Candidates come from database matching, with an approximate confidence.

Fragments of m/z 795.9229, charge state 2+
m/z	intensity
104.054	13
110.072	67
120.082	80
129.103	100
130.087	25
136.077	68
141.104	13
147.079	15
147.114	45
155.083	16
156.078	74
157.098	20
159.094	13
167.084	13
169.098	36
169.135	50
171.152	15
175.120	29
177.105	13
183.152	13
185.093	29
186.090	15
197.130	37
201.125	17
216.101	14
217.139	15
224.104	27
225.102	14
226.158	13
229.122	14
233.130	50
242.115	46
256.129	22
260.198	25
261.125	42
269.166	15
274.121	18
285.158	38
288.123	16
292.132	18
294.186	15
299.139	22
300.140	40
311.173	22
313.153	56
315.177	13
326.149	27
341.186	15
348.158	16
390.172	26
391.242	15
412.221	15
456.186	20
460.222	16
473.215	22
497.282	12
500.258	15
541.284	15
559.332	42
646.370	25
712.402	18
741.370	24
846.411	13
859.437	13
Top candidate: VPSGAFTGEVSPAMLK
Probability correct: 99%
Mods: none | Chemical formula: C71H115N17O22S | Theoretical neutral mass: 1589.8123 Da | Precursor error: +11.9 ppm | Order taken from the database: V1-P2, S3-G4, F6-E9, P12-A13
Identified fragments:
mz,ion
104.054,immonium M
120.082,immonium F
129.103,y1-18
130.087,y1-17
147.114,y1
169.135,a2
197.130,b2
216.101,SGA internal
224.104,PSG-18 internal
242.115,PSG internal
256.129,SPA internal
260.198,y2
288.123,TGE internal
300.140,PAM internal
313.153,PSGA internal
341.186,b4
391.242,y3
412.221,b5
460.222,PSGAF internal
541.284,b6-18
559.332,y5
646.370,y6
846.411,b9

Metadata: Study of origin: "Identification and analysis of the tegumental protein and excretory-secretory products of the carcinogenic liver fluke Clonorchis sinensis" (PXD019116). The study covers Rattus norvegicus and Clonorchis sinensis. The sample: time: adult stage. Cleaved with trypsin. The peptides were measured on LTQ Orbitrap Elite.